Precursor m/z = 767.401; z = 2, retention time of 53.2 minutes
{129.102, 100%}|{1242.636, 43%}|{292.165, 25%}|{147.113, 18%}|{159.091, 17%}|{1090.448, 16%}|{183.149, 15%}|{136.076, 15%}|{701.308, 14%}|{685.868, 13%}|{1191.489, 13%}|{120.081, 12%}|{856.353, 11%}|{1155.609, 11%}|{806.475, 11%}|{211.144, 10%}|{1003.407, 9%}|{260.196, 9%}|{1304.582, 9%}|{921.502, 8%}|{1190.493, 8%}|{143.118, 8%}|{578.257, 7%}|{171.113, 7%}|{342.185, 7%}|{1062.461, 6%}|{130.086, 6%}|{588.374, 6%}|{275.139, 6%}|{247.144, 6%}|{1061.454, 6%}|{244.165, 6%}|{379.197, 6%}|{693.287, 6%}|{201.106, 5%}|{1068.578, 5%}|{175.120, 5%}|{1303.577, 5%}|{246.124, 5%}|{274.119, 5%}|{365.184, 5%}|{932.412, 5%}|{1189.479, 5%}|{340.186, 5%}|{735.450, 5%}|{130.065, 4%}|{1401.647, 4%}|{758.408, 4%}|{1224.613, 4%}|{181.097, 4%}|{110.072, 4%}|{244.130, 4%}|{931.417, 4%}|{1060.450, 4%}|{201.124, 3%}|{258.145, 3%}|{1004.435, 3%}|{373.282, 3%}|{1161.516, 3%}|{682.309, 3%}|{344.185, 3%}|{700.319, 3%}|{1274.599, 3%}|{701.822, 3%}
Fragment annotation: {"y1 +K": 147.113, "y2 +L": 260.196, "y3 +I": 373.282, "y5 +SQ": 588.374, "y7 +AF": 806.475, "y8 +D": 921.502, "y9 +F": 1068.578, "y10 +S": 1155.609, "y11 +S": 1242.636, "y12^2 +K": 685.868, "b2 +YK": 292.165, "b3 +S": 379.197, "b10": 1161.516, "b11 +I": 1274.599, "y1-H2O": 129.102, "y1-NH3": 130.086, "y11-H2O": 1224.613, "b2-NH3": 275.139, "Imm-F": 120.081, "Imm-Y": 136.076}
Best hit: YKSSFDAFSQILK
Certainty: almost certain, 99%
Mods: none; Molecular formula: C72H108N16O21; Theoretical neutral mass: 1532.7875 Da; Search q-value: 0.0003; Observed mass: 1532.787 Da

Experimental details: Peptides were generated by digestion with trypsin. Note that the instrument was Q Exactive HF.